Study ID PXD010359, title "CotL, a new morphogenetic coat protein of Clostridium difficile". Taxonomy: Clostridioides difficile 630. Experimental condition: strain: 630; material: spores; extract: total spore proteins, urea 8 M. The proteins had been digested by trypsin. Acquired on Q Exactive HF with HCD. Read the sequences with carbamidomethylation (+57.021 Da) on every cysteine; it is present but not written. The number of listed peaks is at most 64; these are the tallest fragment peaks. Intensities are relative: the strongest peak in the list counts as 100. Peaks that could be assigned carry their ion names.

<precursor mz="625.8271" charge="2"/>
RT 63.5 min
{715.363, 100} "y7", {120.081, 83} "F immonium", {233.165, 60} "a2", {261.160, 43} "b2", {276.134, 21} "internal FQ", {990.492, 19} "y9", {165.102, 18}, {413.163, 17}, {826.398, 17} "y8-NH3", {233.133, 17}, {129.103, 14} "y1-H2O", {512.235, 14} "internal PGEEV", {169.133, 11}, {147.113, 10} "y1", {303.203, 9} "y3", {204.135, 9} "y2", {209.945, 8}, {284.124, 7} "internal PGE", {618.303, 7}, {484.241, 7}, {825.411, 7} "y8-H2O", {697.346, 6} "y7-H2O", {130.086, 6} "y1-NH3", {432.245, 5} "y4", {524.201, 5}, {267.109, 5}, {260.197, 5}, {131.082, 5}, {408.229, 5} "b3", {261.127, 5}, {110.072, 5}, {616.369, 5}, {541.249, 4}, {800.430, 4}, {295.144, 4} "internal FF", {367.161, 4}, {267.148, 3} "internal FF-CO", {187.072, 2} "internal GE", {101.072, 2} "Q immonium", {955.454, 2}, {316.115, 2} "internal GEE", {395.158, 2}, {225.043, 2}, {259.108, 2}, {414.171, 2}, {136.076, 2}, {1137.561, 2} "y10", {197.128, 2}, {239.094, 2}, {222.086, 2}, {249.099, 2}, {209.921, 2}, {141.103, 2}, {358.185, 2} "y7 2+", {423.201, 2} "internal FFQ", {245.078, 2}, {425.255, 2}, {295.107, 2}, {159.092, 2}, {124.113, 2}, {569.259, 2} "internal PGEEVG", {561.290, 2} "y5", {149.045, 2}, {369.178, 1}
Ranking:
1. LFFQPGEEVGK: 99%
Modifications: none
Share of listed intensity explained: 73%
Protein's organism: Clostridioides difficile
Observed mass: 1249.640 Da
Order not shown by the fragments: P5-G6